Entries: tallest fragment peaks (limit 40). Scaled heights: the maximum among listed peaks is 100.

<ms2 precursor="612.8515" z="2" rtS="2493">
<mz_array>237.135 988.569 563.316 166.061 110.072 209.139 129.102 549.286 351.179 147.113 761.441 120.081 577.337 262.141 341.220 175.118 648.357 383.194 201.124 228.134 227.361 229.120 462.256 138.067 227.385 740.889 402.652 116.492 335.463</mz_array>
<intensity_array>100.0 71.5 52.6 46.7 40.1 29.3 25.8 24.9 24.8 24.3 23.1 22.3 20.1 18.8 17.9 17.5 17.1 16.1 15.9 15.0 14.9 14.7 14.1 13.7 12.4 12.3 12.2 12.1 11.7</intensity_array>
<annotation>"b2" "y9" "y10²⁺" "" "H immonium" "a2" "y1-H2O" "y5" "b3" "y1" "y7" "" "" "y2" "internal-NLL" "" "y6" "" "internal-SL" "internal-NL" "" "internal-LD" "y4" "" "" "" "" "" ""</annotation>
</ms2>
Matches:
1. VHNLLVSSLDK [99%]
Calculated monoisotopic mass: 1223.6874 Da; Mass error: +0.9 ppm; Bond coverage: 9 of 10; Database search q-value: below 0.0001; From protein: HEAT repeat-containing protein 5B (HEATR5B, Q9P2D3); Protein positions: 1388-1398; Taxon: Homo sapiens; Neutral mass: 1223.688 Da

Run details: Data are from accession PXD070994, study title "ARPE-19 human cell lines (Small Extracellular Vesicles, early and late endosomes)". Species sampled: Homo sapiens. Conditions of this sample: strain: ARPE-19; material: late endosomes; genotype: wild type. Digestion was done with trypsin. Mass spectrometer used: Q Exactive HF.